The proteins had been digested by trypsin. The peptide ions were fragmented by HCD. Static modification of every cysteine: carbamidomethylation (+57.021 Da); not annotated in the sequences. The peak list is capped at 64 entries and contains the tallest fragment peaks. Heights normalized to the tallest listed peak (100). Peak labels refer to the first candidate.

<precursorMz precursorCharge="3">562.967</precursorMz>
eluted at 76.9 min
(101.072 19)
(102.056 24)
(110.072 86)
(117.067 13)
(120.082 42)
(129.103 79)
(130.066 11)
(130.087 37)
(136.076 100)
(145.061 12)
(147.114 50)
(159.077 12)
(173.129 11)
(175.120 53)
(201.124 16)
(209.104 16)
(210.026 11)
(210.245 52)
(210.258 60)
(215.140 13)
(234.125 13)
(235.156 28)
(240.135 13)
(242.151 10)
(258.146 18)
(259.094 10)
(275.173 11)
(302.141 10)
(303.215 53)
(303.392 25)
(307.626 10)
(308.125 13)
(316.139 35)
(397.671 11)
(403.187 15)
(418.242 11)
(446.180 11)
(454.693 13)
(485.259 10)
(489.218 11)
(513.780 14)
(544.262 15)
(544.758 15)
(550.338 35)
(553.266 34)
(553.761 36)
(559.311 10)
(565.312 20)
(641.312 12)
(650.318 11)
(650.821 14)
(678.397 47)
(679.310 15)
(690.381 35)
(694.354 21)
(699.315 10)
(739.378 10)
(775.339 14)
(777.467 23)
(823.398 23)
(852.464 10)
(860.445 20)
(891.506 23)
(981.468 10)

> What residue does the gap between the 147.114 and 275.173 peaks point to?
It works out to 128.059, which fits glutamine (Q) (residue mass 128.059).

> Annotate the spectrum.
101.072,Q immonium
110.072,H immonium
117.067,a2
129.103,y1-H2O
130.087,y1-NH3
136.076,Y immonium
145.061,b2
147.114,y1
258.146,y2-NH3
275.173,y2
308.125,b3
641.312,b11-H2O 2+
650.318,b11 2+
650.821,b11 2+ M+1
690.381,y6
860.445,b7

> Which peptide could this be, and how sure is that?
1) SGYLRPWHTNSLQK, probability 99%